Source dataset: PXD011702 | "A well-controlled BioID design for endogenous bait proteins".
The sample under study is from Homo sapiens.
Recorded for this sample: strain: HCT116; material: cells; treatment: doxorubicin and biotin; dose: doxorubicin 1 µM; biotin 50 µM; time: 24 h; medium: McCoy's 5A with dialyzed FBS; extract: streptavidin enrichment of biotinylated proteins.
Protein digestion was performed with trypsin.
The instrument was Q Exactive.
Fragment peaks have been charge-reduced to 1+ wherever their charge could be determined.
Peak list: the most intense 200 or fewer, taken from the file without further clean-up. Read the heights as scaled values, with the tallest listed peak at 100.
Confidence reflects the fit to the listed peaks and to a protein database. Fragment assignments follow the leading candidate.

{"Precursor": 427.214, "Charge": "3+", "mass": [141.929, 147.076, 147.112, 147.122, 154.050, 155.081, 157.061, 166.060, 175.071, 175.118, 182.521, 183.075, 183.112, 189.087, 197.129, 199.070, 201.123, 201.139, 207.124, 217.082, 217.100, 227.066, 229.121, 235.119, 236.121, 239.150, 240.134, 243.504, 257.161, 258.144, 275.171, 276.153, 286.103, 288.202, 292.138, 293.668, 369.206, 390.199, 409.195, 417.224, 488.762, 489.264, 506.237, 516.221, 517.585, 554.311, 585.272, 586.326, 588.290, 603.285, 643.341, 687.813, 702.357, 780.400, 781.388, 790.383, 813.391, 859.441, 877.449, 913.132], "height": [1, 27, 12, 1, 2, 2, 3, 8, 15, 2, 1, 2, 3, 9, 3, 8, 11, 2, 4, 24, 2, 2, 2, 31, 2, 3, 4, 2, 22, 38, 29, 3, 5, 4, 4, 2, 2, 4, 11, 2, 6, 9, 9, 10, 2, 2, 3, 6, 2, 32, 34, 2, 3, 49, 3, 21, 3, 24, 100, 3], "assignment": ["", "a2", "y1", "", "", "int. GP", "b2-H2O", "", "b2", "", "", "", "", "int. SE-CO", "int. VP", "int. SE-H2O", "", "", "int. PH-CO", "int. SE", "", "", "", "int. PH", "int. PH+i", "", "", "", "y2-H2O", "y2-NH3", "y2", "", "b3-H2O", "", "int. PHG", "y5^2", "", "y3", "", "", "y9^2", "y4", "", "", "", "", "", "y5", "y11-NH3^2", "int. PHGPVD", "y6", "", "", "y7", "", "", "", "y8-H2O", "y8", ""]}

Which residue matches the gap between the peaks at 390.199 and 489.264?
They sit 99.065 apart, and that matches valine (V) (residue mass 99.068).

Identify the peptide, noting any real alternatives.
SSEVPHGPVDQK
Posterior probability: 0.99

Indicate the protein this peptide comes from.
BAG family molecular chaperone regulator 2 (BAG2, O95816), residues 143 to 154.

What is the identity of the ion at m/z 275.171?
m/z 275.171 is due to y2, that is, the last 2 residues (QK), charge 1+.